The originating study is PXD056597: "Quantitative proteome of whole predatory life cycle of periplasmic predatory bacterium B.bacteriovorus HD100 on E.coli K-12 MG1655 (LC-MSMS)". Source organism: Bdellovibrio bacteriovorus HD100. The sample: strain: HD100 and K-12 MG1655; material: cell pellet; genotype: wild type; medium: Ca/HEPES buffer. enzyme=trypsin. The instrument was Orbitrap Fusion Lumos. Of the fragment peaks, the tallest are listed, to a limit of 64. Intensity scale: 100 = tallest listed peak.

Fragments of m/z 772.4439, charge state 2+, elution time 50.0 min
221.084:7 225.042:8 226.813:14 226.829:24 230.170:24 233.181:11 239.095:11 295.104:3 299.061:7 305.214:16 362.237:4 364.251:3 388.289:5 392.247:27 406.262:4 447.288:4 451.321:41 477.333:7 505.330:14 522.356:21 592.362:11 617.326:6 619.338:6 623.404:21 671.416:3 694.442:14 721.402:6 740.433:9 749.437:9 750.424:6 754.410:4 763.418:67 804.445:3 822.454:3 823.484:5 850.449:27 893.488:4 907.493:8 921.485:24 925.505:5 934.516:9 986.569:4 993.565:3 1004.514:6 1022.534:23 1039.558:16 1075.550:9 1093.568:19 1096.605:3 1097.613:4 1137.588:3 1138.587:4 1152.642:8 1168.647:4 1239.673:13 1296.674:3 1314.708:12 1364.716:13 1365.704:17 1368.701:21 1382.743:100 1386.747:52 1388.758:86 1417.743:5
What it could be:
#1 (tmtpro)-SEVTEATAK(tmtpro), tentative
#2 (tmtpro)-ESVTEATAK(tmtpro), doubtful
Two adjacent residues could be the other way round.
Measured neutral mass: 1542.873 Da
What each peak is under the best match: 451.321 [y1], 850.449 [b5], 392.247 [b1], 921.485 [b6], 1022.534 [b7], 623.404 [y3], 522.356 [y2], 1093.568 [b8], 305.214 [whole tag], 505.330 [y2-NH3], 694.442 [y4], 592.362 [a3], 1075.550 [b8-H2O], 1152.642 [y8], 1004.514 [b7-H2O], 721.402 [b4], 823.484 [y5], 893.488 [a6], 822.454 [a5], 364.251 [a1]